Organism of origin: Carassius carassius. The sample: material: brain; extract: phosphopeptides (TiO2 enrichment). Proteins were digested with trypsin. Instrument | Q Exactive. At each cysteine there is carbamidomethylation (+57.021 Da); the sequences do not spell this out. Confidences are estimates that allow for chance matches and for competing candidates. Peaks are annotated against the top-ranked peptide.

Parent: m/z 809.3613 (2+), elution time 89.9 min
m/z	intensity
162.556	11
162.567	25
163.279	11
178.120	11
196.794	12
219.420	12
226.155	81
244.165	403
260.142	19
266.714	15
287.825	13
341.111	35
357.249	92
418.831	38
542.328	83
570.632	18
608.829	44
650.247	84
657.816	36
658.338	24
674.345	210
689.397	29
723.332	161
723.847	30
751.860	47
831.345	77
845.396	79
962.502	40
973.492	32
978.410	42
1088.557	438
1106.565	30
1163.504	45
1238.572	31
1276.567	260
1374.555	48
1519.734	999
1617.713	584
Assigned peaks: [(244.165, "y2 +PK"), (357.249, "y3 +L"), (542.328, "y5 +GQ"), (689.397, "y6 +F"), (962.502, "y8 +CL"), (657.816, "y11²⁺ +KGS(+79.97)"), (723.332, "y12²⁺ +M"), (1374.555, "b12"), (226.155, "y2-H2O"), (1088.557, "y10-H3PO4"), (608.829, "y11-H3PO4²⁺"), (674.345, "y12-H3PO4²⁺"), (831.345, "b8-H3PO4"), (978.410, "b9-H3PO4"), (1163.504, "b11-H3PO4"), (1276.567, "b12-H3PO4"), (1617.713, "prec"), (260.142, "int. MK")]
Possible sequences:
1. GDMKGS(+79.97)CLFGQLPK | secure
Mods: phosphorylation on S6
Molecular formula: C66H109N18O23PS2
Precursor mass error: -0.7 ppm
Share of listed intensity explained: 63%
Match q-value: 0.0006
Protein match: Glutathione S-transferase (GST Pi, Q1G1Y5)
Residues: 42-55
Order not fixed by the main ion series: G1-D2, K4-S6, C7-L8, G10-Q11, P13-K14